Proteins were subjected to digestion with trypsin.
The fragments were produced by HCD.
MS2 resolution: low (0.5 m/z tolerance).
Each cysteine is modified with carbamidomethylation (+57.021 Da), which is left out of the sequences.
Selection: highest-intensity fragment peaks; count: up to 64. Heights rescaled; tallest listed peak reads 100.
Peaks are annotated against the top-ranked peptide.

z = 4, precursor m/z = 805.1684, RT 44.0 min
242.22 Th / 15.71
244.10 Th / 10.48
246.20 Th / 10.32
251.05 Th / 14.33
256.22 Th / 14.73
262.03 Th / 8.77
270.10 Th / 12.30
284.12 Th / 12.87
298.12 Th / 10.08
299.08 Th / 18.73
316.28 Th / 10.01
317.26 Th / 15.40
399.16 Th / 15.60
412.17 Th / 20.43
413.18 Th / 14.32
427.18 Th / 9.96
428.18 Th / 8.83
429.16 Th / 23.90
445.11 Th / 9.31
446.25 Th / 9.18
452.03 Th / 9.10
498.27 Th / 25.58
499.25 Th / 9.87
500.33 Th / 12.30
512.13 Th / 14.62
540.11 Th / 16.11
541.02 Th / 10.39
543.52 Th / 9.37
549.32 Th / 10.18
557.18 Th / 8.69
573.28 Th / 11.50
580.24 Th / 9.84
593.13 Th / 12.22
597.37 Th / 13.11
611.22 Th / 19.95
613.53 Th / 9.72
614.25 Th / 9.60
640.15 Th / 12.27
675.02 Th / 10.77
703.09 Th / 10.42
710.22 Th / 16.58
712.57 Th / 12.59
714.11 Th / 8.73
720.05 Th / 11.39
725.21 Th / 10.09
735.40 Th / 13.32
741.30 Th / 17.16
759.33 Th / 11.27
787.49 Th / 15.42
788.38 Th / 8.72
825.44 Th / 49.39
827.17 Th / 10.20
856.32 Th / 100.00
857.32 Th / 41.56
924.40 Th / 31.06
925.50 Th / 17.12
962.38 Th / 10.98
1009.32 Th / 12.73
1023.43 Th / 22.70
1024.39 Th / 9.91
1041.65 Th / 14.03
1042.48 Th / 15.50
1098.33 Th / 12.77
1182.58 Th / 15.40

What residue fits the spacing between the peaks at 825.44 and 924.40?
That is a gap of 98.96, so it matches valine (V) (residue mass 99.07).

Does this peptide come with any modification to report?
Yes, modified as follows: oxidation on M14.

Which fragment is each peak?
246.20 = y2 | 317.26 = y3 | 445.11 = y4 | 573.28 = y5 | 759.33 = y6 | 856.32 = y7 | 1041.65 = y17++ | 1098.33 = y18++ | 299.08 = b3 | 427.18 = b4 | 825.44 = b8 | 924.40 = b9 | 1023.43 = b10 | 741.30 = y6-H2O | 857.32 = y7 isotope | 925.50 = b9 isotope | 1024.39 = b10 isotope

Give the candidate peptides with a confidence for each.
#1 ANLKPGDEVVITYM(ox)EHHANIIPWQQAVK | 99%

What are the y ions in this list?
y2, y3, y4, y5, y6, y7, y17 and y18.

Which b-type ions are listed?
b3, b4, b8, b9 and b10.

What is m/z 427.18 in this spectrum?
The ion b4 gives the peak at m/z 427.18; it corresponds to the first 4 residues (ANLK), charge 1+.

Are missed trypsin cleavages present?
Zero.